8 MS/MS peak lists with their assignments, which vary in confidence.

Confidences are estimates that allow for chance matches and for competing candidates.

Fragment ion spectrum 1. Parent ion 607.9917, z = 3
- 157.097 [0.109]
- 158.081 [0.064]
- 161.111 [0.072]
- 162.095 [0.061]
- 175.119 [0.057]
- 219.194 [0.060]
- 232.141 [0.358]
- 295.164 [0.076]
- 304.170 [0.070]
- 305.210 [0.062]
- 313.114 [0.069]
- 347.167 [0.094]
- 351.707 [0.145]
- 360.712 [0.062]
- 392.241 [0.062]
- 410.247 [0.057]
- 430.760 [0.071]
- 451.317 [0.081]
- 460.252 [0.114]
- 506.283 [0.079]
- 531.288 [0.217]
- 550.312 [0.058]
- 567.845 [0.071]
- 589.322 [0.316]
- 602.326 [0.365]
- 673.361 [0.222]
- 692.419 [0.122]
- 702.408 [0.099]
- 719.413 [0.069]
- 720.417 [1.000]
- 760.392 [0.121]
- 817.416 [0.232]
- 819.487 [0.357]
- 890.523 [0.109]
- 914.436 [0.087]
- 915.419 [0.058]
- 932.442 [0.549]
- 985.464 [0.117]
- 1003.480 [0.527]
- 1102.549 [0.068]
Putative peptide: [iTRAQ8plex]-SGGTLVAN[Deamidated]GSAAAIDGR
Match probability: 99%
Calculated monoisotopic mass: 1820.9535 Da | Precursor error: -0.1 ppm | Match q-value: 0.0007 | Precursor neutral mass: 1820.953 Da
What each peak is:
| m/z | ion |
|---|---|
| 175.12 | y1 +R |
| 232.14 | y2 +G |
| 347.17 | y3 +D |
| 460.25 | y4 +I |
| 531.29 | y5 +A |
| 602.33 | y6 +A |
| 673.36 | y7 +A |
| 760.39 | y8 +S |
| 817.42 | y9 +G |
| 932.44 | y10 +N[Deamidated] |
| 1003.48 | y11 +A |
| 1102.55 | y12 +V |
| 392.24 | b1 +[iTRAQ8plex]-S |
| 506.28 | b3 +GG |
| 720.42 | b5 +TL |
| 819.49 | b6 +V |
| 890.52 | b7 +A |
| 914.44 | y10-H2O |
| 915.42 | y10-NH3 |
| 985.46 | y11-H2O |
| 589.32 | b4-H2O |
| 702.41 | b5-H2O |
| 692.42 | a5 |
| 305.21 | intact tag |

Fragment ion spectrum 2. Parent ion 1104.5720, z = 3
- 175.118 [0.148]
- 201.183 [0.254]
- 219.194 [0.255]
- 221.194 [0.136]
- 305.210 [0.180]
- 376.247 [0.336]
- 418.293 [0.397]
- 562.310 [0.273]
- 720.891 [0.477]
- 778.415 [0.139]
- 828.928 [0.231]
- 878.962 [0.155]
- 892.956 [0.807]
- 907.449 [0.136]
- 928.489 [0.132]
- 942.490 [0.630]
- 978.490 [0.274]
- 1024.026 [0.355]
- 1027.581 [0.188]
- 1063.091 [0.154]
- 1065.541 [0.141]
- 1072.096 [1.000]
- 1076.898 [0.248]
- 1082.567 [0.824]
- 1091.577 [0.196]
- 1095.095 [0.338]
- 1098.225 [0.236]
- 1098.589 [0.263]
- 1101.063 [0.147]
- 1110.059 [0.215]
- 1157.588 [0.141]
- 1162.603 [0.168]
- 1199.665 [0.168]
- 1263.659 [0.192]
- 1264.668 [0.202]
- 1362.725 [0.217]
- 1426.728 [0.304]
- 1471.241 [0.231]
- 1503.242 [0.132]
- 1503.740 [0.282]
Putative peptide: [iTRAQ8plex]-AADTK[iTRAQ8plex]TEDSEQVYTALAELETLM[Oxidation]R isolated at M+2
Match probability: 99%
Calculated monoisotopic mass: 3308.6907 Da | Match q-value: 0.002 | Precursor neutral mass: 3310.694 Da (M+2 peak)
What each peak is:
| m/z | ion |
|---|---|
| 175.12 | y1 +R |
| 778.42 | y6 |
| 907.45 | y7 +E |
| 978.49 | y8 +A |
| 1091.58 | y9 +L |
| 1162.60 | y10 +A |
| 1263.66 | y11 +T |
| 1426.73 | y12 +Y |
| 376.25 | b1 +[iTRAQ8plex]-A |
| 562.31 | b3 +AD |
| 720.89 | b8(2+) |
| 828.93 | b10(2+) +SE |
| 892.96 | b11(2+) +Q |
| 942.49 | b12(2+) +V |
| 1024.03 | b13(2+) +Y |
| 1110.06 | b15(2+) +TA |
| 1027.58 | y9-CH4SO |
| 1199.67 | y11-CH4SO |
| 1362.73 | y12-CH4SO |
| 1065.54 | b14-H2O(2+) |
| 1101.06 | b15-H2O(2+) |
| 1157.59 | b16-H2O(2+) |
| 1082.57 | precursor-CH4SO(3+) |
| 1098.23 | precursor-NH3(3+) |
| 305.21 | intact tag |
| 1264.67 | y11 isotope |

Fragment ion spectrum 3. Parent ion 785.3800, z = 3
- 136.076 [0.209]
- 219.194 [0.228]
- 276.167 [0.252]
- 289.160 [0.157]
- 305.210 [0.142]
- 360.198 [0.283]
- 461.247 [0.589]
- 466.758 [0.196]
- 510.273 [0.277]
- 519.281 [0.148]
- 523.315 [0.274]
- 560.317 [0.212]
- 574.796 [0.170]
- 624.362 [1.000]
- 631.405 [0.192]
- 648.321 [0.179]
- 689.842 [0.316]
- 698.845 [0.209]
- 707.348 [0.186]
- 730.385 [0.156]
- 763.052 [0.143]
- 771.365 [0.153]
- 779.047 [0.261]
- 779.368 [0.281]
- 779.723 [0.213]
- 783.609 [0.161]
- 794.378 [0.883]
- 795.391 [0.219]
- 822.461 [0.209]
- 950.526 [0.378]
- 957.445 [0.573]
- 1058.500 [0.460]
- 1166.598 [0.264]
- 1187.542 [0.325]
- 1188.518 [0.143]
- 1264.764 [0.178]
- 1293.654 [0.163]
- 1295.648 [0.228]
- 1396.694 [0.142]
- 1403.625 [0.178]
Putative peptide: [iTRAQ8plex]-AFTPTQSEETYSM[Oxidation]VTANR isolated at M+1
Match probability: 99%
Calculated monoisotopic mass: 2352.1210 Da | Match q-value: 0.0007 | Precursor neutral mass: 2353.118 Da (M+1 peak)
What each peak is:
| m/z | ion |
|---|---|
| 289.16 | y2 +NR |
| 360.20 | y3 +A |
| 461.25 | y4 +T |
| 560.32 | y5 +V |
| 707.35 | y6 +M[Oxidation] |
| 794.38 | y7 +S |
| 957.45 | y8 +Y |
| 1058.50 | y9 +T |
| 1187.54 | y10 +E |
| 1403.63 | y12 +SE |
| 523.32 | b2 +[iTRAQ8plex]-AF |
| 624.36 | b3 +T |
| 822.46 | b5 +PT |
| 950.53 | b6 +Q |
| 1166.60 | b8 +SE |
| 1295.65 | b9 +E |
| 1396.69 | b10 +T |
| 730.39 | y7-CH4SO |
| 779.05 | precursor-H2O(3+) |
| 779.37 | precursor-NH3(3+) |
| 136.08 | immonium Y |
| 305.21 | intact tag |

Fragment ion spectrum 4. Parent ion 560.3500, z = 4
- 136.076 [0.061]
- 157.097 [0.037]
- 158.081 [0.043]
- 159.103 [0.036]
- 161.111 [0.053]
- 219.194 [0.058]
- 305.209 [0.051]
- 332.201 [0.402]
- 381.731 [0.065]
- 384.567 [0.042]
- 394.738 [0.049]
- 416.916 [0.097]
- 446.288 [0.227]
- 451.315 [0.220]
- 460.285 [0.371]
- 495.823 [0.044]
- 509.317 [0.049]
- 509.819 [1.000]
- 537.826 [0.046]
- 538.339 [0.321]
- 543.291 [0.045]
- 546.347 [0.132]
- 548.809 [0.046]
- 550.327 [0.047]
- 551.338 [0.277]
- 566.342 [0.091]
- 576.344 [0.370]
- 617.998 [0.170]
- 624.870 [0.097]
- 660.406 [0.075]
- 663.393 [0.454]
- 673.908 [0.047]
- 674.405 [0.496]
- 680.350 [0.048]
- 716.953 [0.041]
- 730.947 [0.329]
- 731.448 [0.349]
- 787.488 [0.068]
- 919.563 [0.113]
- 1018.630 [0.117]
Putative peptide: [iTRAQ8plex]-VK[iTRAQ8plex]AEDPVLLPDK[iTRAQ8plex] isolated at M+2
Match probability: 99%
Calculated monoisotopic mass: 2235.3606 Da | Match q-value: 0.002 | Precursor neutral mass: 2237.371 Da (M+2 peak)
What each peak is:
| m/z | ion |
|---|---|
| 451.32 | y1 +K[iTRAQ8plex] |
| 566.34 | y2 +D |
| 663.39 | y3 +P |
| 332.20 | y3(2+) |
| 576.34 | b5(2+) |
| 624.87 | b6(2+) +P |
| 674.41 | b7(2+) +V |
| 730.95 | b8(2+) +L |
| 787.49 | b9(2+) +L |
| 305.21 | intact tag |
| 731.45 | b8(2+) isotope |

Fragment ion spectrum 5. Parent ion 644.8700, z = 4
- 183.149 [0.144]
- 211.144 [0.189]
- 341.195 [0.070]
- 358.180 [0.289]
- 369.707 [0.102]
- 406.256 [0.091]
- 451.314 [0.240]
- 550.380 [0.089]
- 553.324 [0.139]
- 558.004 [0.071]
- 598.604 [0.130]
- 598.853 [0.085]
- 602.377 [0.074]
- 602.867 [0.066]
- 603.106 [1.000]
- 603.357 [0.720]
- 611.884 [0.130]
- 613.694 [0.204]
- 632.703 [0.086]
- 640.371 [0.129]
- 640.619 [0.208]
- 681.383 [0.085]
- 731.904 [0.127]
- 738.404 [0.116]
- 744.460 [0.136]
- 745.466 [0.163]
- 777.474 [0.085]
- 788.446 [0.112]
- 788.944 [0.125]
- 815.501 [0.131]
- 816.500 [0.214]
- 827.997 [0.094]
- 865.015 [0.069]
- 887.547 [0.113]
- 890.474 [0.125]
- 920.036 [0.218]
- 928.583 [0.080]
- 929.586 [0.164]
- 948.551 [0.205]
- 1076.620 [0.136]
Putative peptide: [iTRAQ8plex]-GLEIGLAHGYFLM[Oxidation]GPFVK[iTRAQ8plex] isolated at M+3
Match probability: 70%
Precursor neutral mass: 2575.451 Da (M+3 peak)
What each peak is:
| m/z | ion |
|---|---|
| 451.31 | y1 +K[iTRAQ8plex] |
| 550.38 | y2 +V |
| 887.55 | b6 |
| 731.90 | b11(2+) |
| 788.45 | b12(2+) +L |
| 890.47 | b14(2+) +M[Oxidation]G |
| 777.47 | y4-NH3 |
| 788.94 | b12(2+) isotope |

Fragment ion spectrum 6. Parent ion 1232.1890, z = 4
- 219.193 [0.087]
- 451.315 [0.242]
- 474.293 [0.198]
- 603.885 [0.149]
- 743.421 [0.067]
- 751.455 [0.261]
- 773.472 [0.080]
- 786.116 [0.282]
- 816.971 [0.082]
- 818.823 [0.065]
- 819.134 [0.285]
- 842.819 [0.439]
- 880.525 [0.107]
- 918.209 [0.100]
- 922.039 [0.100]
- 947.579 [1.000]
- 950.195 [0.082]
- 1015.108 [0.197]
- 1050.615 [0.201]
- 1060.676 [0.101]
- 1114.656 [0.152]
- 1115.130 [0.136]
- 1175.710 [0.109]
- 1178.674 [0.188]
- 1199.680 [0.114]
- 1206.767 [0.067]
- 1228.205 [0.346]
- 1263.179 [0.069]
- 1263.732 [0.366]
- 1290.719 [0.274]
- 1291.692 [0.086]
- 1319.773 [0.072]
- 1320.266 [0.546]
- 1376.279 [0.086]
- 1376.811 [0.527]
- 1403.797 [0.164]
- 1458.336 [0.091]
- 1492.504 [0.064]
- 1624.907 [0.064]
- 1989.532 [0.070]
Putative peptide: [iTRAQ8plex]-EVLK[iTRAQ8plex]QPQNSPLSVAQQVALIYTGIN[Deamidated]GYLDDLPVSNVK[iTRAQ8plex] isolated at M+1
Match probability: 75%
Other possibilities: [iTRAQ8plex]-EVLK[iTRAQ8plex]QPQNSPLSVAQQVALIYTGINGYLDDLPVSNVK[iTRAQ8plex] isolated at M+2 - 15%
Either deamidation, or the instrument picked a heavier isotope.
Precursor neutral mass: 4924.727 Da (M+1 peak)
What each peak is under the best match:
| m/z | ion |
|---|---|
| 451.32 | y1 +K[iTRAQ8plex] |
| 751.46 | y4 +SNV |
| 947.58 | y6 +PV |
| 474.29 | y6(2+) |
| 1060.68 | y7 +L |
| 1175.71 | y8 +D |
| 1290.72 | y9 +D |
| 1403.80 | y10 +L |
| 1206.77 | b5 |
| 603.89 | b5(2+) |
| 773.47 | b8(2+) +PQN |
| 816.97 | b9(2+) +S |
| 922.04 | b11(2+) +PL |
| 1015.11 | b13(2+) +SV |
| 1050.62 | b14(2+) +A |
| 1114.66 | b15(2+) +Q |
| 1178.67 | b16(2+) +Q |
| 1228.21 | b17(2+) +V |
| 1263.73 | b18(2+) +A |
| 1320.27 | b19(2+) +L |
| 1376.81 | b20(2+) +I |
| 1458.34 | b21(2+) +Y |

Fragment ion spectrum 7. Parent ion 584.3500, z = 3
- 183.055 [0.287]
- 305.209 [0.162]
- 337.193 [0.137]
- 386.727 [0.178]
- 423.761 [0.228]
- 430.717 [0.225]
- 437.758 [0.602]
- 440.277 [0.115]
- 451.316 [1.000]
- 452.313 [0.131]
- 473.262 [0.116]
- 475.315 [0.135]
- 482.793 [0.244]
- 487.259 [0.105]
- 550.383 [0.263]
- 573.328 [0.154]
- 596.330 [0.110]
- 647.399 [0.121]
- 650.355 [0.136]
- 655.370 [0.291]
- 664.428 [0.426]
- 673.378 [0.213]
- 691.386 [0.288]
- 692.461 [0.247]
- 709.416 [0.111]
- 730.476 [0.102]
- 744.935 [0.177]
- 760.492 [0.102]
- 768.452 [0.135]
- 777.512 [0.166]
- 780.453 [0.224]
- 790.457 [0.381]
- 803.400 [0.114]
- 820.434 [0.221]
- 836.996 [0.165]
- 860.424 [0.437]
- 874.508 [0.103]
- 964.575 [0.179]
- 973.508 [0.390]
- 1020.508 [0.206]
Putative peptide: [iTRAQ8plex]-M[Oxidation]FGFGILNVK[iTRAQ8plex] isolated at M+1
Match probability: 99%
Calculated monoisotopic mass: 1749.0109 Da | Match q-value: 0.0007 | Precursor neutral mass: 1750.028 Da (M+1 peak)
What each peak is:
| m/z | ion |
|---|---|
| 451.32 | y1 +K[iTRAQ8plex] |
| 550.38 | y2 +V |
| 664.43 | y3 +N |
| 777.51 | y4 +L |
| 803.40 | b4 |
| 860.42 | b5 +G |
| 973.51 | b6 +I |
| 647.40 | y3-NH3 |
| 760.49 | y4-NH3 |
| 305.21 | intact tag |

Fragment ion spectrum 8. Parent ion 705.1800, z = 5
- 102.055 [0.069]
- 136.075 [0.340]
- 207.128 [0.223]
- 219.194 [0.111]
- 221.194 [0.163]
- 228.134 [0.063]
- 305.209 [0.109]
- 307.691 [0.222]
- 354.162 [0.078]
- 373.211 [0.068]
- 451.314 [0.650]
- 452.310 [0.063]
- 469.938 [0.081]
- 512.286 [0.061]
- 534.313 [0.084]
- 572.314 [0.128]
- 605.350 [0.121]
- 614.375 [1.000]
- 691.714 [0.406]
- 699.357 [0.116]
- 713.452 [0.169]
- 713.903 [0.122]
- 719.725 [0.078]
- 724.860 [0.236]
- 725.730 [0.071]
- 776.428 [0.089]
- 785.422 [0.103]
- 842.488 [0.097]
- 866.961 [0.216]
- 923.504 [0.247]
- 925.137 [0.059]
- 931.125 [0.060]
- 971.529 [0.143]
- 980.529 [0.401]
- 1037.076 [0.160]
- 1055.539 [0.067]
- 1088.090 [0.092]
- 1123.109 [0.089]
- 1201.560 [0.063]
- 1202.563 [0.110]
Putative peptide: [iTRAQ8plex]-ASAATGETK[iTRAQ8plex]GSYLNITAGTM[Oxidation]EEVYK[iTRAQ8plex] isolated at M+1
Match probability: 99%
Calculated monoisotopic mass: 3519.8535 Da | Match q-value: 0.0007 | Precursor neutral mass: 3520.864 Da (M+1 peak)
What each peak is:
| m/z | ion |
|---|---|
| 451.31 | y1 +K[iTRAQ8plex] |
| 614.38 | y2 +Y |
| 307.69 | y2(2+) |
| 713.45 | y3 +V |
| 842.49 | y4 +E |
| 971.53 | y5 +E |
| 724.86 | y10(2+) |
| 534.31 | b3 +[iTRAQ8plex]-ASA |
| 605.35 | b4 +A |
| 785.42 | b11(2+) |
| 866.96 | b12(2+) +Y |
| 923.50 | b13(2+) +L |
| 980.53 | b14(2+) +N |
| 1037.08 | b15(2+) +I |
| 1123.11 | b17(2+) +TA |
| 776.43 | b11-H2O(2+) |
| 228.13 | internal LN |
| 102.06 | immonium E |
| 136.08 | immonium Y |
| 305.21 | intact tag |

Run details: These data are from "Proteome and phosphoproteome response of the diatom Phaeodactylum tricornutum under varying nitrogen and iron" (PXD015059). Origin (species): Phaeodactylum tricornutum. The diatom Phaeodactylum tricornutum was grown under varying iron levels over a diel cycle, or under short-term nitrogen changes with different nitrogen sources. The proteome and phosphoproteome were profiled with iTRAQ labelling to find phosphorylation changes tied to nutrient status. Protein digestion was performed with trypsin. Run on LTQ Orbitrap Velos.